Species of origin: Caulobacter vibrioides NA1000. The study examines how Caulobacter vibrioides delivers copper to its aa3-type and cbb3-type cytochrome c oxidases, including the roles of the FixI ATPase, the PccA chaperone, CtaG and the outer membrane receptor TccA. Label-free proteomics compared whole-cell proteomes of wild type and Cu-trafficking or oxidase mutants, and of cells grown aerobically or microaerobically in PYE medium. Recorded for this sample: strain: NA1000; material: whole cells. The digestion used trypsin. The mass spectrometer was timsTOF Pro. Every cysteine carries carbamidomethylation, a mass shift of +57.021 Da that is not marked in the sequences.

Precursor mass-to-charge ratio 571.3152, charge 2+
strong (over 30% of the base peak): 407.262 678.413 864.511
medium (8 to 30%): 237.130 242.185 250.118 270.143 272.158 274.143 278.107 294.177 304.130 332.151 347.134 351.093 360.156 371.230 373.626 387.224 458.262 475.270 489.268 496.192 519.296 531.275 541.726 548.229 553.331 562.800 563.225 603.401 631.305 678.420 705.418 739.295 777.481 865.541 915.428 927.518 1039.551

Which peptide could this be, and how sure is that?
NYSVSLALKF
Certainty: 99%

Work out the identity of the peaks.
864.511 -> y8, 407.262 -> y3, 678.420 -> y6, 294.177 -> y2, 777.481 -> y7, 250.118 -> a2, 272.158 -> internal SLA, 347.134 -> b3-H2O, 562.800 -> parent-NH3++

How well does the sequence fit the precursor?
Taking 571.3162 as the calculated m/z, the error equals -1.8 ppm.

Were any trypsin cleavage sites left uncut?
It contains 1, located after K9.